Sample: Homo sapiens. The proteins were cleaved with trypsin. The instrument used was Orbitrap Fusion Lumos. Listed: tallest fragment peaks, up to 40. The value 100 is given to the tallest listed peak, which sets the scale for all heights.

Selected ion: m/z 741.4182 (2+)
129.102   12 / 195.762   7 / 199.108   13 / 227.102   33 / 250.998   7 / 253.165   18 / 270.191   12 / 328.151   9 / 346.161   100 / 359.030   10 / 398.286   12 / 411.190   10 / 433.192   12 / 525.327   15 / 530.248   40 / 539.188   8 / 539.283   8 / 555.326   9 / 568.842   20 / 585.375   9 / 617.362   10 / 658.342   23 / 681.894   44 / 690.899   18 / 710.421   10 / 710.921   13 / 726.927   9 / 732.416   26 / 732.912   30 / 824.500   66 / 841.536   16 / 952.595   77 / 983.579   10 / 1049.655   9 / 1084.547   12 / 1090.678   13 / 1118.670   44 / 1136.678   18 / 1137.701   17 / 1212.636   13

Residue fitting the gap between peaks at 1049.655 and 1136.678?
The gap comes to 87.023. The residue that fits is serine (S), residue mass 87.032.

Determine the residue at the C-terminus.
Threonine, T.

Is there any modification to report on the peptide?
No modifications to list.

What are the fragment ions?
y3 +PET: 346.161
y4 +S: 433.192
y5 +P: 530.248
y6 +K: 658.342
y10: 1084.547
y11 +K: 1212.636
b2 +IR: 270.191
b3 +K: 398.286
b7: 824.500
b8 +K: 952.595
b9 +P: 1049.655
b9^2: 525.327
b10 +S: 1136.678
b10^2: 568.842
b11^2 +P: 617.362
b12^2 +E: 681.894
y3-18: 328.151
b2-17: 253.165
b10-18: 1118.670
parent-18^2: 732.416
parent-17^2: 732.912
internal PT: 199.108
internal PE: 227.102
internal PSPE: 411.190

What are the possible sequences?
IRKPTLDKPSPET - 99%

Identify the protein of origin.
Very-long-chain 3-oxoacyl-CoA reductase (HSD17B12, Q53GQ0), residues 242 to 254.